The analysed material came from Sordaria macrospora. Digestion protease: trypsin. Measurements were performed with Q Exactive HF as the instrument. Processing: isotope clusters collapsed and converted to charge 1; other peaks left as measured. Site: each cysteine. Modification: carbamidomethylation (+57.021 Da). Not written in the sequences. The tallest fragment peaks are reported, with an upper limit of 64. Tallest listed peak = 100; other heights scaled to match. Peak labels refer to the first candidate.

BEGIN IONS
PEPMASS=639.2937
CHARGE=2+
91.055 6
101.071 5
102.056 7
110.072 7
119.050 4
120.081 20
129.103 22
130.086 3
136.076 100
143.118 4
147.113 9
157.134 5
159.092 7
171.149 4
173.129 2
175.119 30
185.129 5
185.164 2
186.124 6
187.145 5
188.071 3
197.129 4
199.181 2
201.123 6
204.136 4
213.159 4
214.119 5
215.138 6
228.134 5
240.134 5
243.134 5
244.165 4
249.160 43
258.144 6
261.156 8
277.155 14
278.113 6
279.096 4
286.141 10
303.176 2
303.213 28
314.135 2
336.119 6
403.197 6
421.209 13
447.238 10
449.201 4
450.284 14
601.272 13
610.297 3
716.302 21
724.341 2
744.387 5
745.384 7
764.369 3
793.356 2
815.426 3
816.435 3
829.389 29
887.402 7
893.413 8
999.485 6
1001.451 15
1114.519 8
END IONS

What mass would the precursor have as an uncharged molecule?
Applying (m/z − 1.00728) × 2 yields 1276.573 Da.

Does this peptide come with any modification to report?
None to report.

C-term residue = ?
Lysine [K].

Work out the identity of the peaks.
- y1 +K, 147.113
- y2 +G, 204.136
- y3 +G, 261.156
- y4 +W, 447.238
- y5 +Y, 610.297
- y6 +N, 724.341
- y7 +Y, 887.402
- y8 +N, 1001.451
- y9 +L, 1114.519
- b2 +YL, 277.155
- y1-H2O, 129.103
- y1-NH3, 130.086
- y2-H2O, 186.124
- a2, 249.160
- Imm-Y, 136.076
- Imm-W, 159.092

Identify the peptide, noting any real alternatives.
YLNYNYWGGK
Reliability: highly likely

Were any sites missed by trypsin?
No.

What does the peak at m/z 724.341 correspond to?
Ion y6 is the peak at m/z 724.341: the last 6 residues (NYWGGK), charge 1+.

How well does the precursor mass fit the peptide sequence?
The calculated m/z is 639.3011, so the error is -11.6 ppm.

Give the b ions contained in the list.
b2.